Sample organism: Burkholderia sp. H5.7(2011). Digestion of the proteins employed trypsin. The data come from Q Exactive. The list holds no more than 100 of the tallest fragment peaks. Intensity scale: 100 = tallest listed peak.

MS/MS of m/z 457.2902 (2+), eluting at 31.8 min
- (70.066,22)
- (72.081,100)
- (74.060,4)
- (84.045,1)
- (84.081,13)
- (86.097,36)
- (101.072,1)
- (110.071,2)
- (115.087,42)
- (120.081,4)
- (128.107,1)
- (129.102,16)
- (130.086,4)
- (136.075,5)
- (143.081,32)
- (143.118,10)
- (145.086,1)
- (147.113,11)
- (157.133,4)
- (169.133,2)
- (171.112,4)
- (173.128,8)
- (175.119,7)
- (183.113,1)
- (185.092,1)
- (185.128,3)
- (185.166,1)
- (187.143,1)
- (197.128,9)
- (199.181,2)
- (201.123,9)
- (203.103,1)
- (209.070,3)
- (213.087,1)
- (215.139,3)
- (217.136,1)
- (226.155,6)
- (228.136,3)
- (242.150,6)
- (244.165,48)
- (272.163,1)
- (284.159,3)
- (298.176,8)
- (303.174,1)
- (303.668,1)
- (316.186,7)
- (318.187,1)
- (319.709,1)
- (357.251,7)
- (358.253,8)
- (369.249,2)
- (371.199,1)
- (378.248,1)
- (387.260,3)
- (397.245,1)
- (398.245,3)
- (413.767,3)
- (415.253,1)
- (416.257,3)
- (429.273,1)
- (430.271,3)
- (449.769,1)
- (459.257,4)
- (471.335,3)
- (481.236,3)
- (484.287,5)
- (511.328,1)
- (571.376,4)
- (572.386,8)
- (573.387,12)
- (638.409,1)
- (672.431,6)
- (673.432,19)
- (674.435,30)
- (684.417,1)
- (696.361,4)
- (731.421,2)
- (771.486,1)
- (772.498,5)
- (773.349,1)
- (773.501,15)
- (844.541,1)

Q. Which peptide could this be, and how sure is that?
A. AAVTTILPK (99%)

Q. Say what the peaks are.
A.
| m/z | ion |
|---|---|
| 70.066 | Imm-P |
| 72.081 | Imm-V |
| 74.060 | Imm-T |
| 84.081 | Imm-K-17 |
| 86.097 | Imm-L/I |
| 115.087 | a2 |
| 129.102 | y1-18 |
| 130.086 | y1-17 |
| 143.081 | b2 |
| 143.118 | internal AV-28 |
| 147.113 | y1 |
| 171.112 | internal AV |
| 173.128 | internal VT-28 |
| 183.113 | internal VT-18 |
| 185.092 | internal TT-18 |
| 187.143 | internal TI-28 |
| 197.128 | internal TI-18 |
| 201.123 | internal VT |
| 203.103 | internal TT |
| 215.139 | internal TI |
| 226.155 | y2-18 |
| 242.150 | b3 |
| 244.165 | y2 |
| 298.176 | internal TTI-18 |
| 316.186 | internal TTI |
| 357.251 | y3 |
| 415.253 | internal VTTI |
| 429.273 | internal TTIL |
| 571.376 | y5 |
| 672.431 | y6 |
| 771.486 | y7 |

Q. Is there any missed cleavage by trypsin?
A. Zero.

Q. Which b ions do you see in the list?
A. b2 and b3.

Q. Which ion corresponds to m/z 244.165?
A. At m/z 244.165: y2, corresponding to the last 2 residues (PK), charge 1+.